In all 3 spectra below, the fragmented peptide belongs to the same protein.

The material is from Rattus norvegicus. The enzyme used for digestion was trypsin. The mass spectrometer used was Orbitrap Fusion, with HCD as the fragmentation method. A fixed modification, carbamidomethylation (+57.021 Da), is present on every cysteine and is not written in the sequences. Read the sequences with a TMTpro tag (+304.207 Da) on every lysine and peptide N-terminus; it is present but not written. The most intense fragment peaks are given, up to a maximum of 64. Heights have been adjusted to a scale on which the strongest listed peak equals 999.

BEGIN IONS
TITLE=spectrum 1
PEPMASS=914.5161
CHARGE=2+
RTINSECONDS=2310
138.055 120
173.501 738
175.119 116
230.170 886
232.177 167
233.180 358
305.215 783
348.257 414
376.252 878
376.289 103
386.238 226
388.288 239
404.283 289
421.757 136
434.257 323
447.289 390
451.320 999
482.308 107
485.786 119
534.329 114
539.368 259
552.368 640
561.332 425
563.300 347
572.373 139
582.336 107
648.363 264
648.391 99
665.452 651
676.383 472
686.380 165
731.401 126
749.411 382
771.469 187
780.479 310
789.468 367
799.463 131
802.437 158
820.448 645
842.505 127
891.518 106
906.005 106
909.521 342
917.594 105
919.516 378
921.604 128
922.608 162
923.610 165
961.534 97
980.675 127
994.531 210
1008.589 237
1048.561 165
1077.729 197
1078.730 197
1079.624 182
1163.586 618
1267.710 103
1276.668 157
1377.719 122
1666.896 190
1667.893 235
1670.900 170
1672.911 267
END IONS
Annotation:
ion	m/z
y1 +K	451.320
y2 +T	552.368
y3 +I	665.452
y4 +D	780.479
y5 +E	909.521
y6 +V	1008.589
y7 +A	1079.624
y9 +ST	1267.710
b1 +A	376.252
b2 +A	447.289
b3 +N	561.332
b4 +S	648.363
b5 +T	749.411
b6 +A	820.448
b7 +V	919.516
b8 +E	1048.561
b9 +D	1163.586
b10 +I	1276.668
b11 +T	1377.719
y5-H2O	891.518
b5-H2O	731.401
b6-H2O	802.437
a1	348.257
prec-NH3(2+)	906.005
intact tag	305.215
Best candidate: AANSTAVEDITK
Confidence: secure, 99%
Looks chimeric with: EELLGNEDEQNSPPKK [z=3] - b2 563.300, b3 676.383, b4 789.468, y3 980.675, y4 1077.729

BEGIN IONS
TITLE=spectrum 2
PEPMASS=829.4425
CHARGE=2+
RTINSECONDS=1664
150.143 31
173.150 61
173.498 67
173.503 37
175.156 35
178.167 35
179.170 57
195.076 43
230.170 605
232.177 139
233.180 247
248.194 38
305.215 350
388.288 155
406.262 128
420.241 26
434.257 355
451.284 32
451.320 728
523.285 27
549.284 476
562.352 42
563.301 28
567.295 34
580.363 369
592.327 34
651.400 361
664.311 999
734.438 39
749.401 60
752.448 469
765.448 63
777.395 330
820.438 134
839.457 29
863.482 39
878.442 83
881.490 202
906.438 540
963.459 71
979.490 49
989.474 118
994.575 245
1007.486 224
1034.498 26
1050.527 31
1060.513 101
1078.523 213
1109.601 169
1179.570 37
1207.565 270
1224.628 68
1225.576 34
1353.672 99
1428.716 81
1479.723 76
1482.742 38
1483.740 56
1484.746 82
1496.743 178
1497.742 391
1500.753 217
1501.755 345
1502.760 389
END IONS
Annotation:
ion	m/z
y1 +K	451.320
y2 +E	580.363
y3 +A	651.400
y4 +T	752.448
y5 +E	881.490
y6 +L	994.575
y7 +D	1109.601
y8 +D	1224.628
b1 +E	434.257
b2 +D	549.284
b3 +D	664.311
b4 +L	777.395
b5 +E	906.438
b6 +T	1007.486
b7 +A	1078.523
b8 +E	1207.565
y2-H2O	562.352
y4-H2O	734.438
y5-H2O	863.482
b6-H2O	989.474
b7-H2O	1060.513
a1	406.262
a4	749.401
a5	878.442
a6	979.490
a7	1050.527
a8	1179.570
prec-H2O(2+)	820.438
intact tag	305.215
Best candidate: EDDLETAEK
Confidence: secure, 99%

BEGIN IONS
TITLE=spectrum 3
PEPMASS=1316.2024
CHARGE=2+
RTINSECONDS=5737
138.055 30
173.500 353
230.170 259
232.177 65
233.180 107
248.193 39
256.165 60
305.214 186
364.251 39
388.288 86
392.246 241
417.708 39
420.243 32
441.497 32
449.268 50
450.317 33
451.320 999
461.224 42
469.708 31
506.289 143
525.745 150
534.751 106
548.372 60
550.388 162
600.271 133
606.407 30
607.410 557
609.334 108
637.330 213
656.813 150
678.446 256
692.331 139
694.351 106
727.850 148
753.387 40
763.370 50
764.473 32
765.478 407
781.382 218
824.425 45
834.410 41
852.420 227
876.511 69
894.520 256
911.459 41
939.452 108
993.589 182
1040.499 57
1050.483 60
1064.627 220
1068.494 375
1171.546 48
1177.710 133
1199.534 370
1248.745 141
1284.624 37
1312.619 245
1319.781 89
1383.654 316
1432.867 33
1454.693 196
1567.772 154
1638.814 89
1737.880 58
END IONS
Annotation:
ion	m/z
y1 +K	451.320
y2 +V	550.388
y3 +G	607.410
y4 +A	678.446
y5 +S	765.478
y6 +E	894.520
y7 +V	993.589
y8 +A	1064.627
y9 +L	1177.710
y10 +A	1248.745
y11 +A	1319.781
y12 +L	1432.867
b1 +S	392.246
b2 +G	449.268
b3 +G	506.289
b4 +M	637.330
b5 +G	694.351
b6 +S	781.382
b7 +A	852.420
b8 +S	939.452
b9 +E	1068.494
b10 +M	1199.534
b11 +L	1312.619
b12 +A	1383.654
b13 +A	1454.693
b14 +L	1567.772
b15 +A	1638.814
b16 +V	1737.880
y6-H2O	876.511
b6-H2O	763.370
b7-H2O	834.410
b9-H2O	1050.483
a1	364.251
a4	609.334
a6	753.387
a7	824.425
a8	911.459
a9	1040.499
a10	1171.546
a11	1284.624
LAA internal	256.165
intact tag	305.214
Best candidate: SGGMGSASEMLAALAVESAGVK
Confidence: secure, 99%

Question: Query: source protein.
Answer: A-kinase anchor protein 12 (Akap12, Q5QD51).